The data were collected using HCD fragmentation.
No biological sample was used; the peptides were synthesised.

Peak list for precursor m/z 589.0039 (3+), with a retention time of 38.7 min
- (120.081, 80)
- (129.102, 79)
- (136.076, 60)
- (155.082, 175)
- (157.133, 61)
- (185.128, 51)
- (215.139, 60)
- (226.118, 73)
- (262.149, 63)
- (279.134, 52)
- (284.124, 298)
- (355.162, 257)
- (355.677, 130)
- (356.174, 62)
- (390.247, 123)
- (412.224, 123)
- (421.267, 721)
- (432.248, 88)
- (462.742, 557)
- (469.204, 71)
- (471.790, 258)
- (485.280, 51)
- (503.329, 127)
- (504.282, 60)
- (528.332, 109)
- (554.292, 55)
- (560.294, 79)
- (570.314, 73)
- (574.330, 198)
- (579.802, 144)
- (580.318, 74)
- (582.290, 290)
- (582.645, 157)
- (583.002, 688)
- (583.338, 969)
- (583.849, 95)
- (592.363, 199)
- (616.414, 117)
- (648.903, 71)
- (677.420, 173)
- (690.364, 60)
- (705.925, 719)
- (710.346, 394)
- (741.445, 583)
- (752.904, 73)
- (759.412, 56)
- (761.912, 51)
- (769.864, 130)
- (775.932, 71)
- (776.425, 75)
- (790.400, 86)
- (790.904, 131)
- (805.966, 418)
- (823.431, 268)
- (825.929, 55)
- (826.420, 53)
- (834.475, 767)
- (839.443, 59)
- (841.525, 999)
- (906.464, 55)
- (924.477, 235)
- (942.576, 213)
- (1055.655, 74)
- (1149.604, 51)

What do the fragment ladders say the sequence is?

Precursor: m/z 589.0039; charge: 3+; neutral mass: 1763.990 Da.

y series from the C-terminal end, starting value H2O + H+ (19.018):
y2 262.149: +243.131 = a gap that could be D + K, or R + S
y3 390.247: +128.098 = K
y4 503.329: +113.082 = L/I
y5 616.414: +113.085 = L/I
y7 841.525: +225.111 = a gap that could be P + Q
y8 942.576: +101.051 = T
y9 1055.655: +113.079 = L/I
Taking the last y ion from MH+ leaves 709.34 = a gap, left open

b ladder (N-terminus first), start = proton (1.007):
b2 155.082: +154.075 = a gap that could be G + P
b3 284.124: +129.042 = E
b4 355.162: +71.038 = A
b 469.204: +114.042 = a gap consistent with N, or G + G
b 582.290: +113.086 = L/I
b 710.346: +128.056 = Q
b 823.431: +113.085 = L/I
b 924.477: +101.046 = T

Sequence with mass gaps: [154.075 Da]EA[114.042 Da]LQLT[225.111 Da]LLK[243.131 Da]. L = Leu or Ile.

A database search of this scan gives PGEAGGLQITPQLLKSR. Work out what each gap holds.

- PG: calculated 154.074, observed 154.075
- GG: calculated 114.043, observed 114.042
- PQ: calculated 225.111, observed 225.111
- SR: calculated 243.133, observed 243.131
Peptide mass: 1763.989 Da (calculated).

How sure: 0.99
Fragment matches:
m/z 841.525: y(7)
m/z 583.338: p-H2O^3 isotope
m/z 834.475: y(16)^2
m/z 421.267: y(7)^2
m/z 705.925: y(13)^2
m/z 583.002: p-H2O^3
m/z 741.445: y(14)^2
m/z 805.966: y(15)^2
m/z 710.346: b(8)
m/z 284.124: b(3)
m/z 582.290: b(7)
m/z 823.431: b(9)
m/z 471.790: y(8)^2
m/z 355.162: b(4)
m/z 924.477: b(10)
m/z 942.576: y(8)
m/z 592.363: y(10)^2
m/z 155.082: b(2)
m/z 677.420: y(12)^2
m/z 503.329: y(4)
m/z 390.247: y(3)
m/z 616.414: y(5)
m/z 528.332: y(9)^2
m/z 583.849: y(10)-NH3^2
m/z 1055.655: y(9)
m/z 226.118: internal PQ
m/z 469.204: b(6)
m/z 648.903: y(11)^2
m/z 262.149: y(2)
m/z 215.139: internal IT
m/z 906.464: b(10)-H2O
m/z 554.292: a(7)